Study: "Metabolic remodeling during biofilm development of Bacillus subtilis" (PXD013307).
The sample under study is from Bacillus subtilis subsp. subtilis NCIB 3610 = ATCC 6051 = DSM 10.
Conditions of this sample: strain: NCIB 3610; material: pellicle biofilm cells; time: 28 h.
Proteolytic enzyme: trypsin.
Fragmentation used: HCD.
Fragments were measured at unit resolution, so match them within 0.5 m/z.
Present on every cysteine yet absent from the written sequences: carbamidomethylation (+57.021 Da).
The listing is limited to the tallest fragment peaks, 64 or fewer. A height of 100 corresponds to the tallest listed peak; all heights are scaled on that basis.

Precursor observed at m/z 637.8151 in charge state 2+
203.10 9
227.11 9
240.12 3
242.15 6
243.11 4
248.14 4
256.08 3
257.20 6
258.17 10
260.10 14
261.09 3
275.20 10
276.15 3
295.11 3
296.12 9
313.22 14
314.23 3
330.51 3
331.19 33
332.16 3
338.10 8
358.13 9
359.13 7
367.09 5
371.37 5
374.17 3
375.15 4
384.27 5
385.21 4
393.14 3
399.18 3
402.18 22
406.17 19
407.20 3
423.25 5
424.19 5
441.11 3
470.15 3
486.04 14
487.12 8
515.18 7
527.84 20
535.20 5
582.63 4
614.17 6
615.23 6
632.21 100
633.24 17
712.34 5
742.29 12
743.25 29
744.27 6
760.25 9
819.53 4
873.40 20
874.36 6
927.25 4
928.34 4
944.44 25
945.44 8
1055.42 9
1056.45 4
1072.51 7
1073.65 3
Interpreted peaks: 275.20 is y2 +QK; 406.17 is y3 +M; 535.20 is y4 +E; 632.21 is y5 +P; 760.25 is y6 +Q; 873.40 is y7 +L; 944.44 is y8 +A; 1072.51 is y9 +Q; 203.10 is b2 +AM; 331.19 is b3 +Q; 402.18 is b4 +A; 515.18 is b5 +L; 257.20 is y2-H2O; 258.17 is y2-NH3; 614.17 is y5-H2O; 742.29 is y6-H2O; 743.25 is y6-NH3; 1055.42 is y9-NH3; 527.84 is y9-H2O(2+); 313.22 is b3-H2O; 384.27 is b4-H2O; 374.17 is a4; 712.34 is a7; 407.20 is y3 13C; 633.24 is y5 13C; 744.27 is y6-NH3 13C; 874.36 is y7 13C; 945.44 is y8 13C; 1056.45 is y9-NH3 13C; 1073.65 is y9 13C
Likeliest peptide: AMQALQPEMQK (99%)
Formula: C53H91N15O17S2
Precursor mass error: -0.2 ppm
Intensity explained: 71%
Cleavages seen: 8 of 10
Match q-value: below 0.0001
From protein: Membrane protein insertase MisCA (misCA, Q01625)
Taxon: Bacillus subtilis
Residues the ladder does not order: A1-M2, Q10-K11